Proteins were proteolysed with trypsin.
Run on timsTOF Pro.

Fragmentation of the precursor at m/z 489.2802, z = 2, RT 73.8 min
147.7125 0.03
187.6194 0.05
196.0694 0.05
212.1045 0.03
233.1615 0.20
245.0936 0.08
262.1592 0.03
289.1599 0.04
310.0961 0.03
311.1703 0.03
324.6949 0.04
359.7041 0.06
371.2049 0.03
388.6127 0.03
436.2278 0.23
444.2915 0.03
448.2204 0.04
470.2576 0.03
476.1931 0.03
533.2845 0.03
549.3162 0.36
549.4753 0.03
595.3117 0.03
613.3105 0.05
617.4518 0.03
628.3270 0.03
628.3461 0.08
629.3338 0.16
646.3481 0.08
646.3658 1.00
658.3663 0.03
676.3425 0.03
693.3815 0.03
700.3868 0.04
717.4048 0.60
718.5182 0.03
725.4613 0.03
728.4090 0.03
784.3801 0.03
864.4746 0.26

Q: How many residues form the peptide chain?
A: Peptide length = 8 residues.

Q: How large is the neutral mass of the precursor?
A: In daltons, 976.546, from (m/z − 1.00728) × 2.

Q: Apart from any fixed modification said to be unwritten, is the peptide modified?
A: No, nothing to report.

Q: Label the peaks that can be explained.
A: {"y2 +NR": 289.1599, "y3 +F": 436.2278, "y4 +I": 549.3162, "y5 +P": 646.3658, "y6 +A": 717.4048, "y7 +F": 864.4746, "y5-NH3": 629.3338, "y6-NH3": 700.3868, "a2": 233.1615}

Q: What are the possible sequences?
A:
1. LFAPIFNR (99%)

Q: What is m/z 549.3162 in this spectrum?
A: The m/z 549.3162 peak is y4, meaning the last 4 residues (IFNR), charge 1+.

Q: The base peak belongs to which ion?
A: m/z 646.3658 represents y5, namely the last 5 residues (PIFNR), charge 1+.

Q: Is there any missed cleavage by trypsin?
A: No missed sites.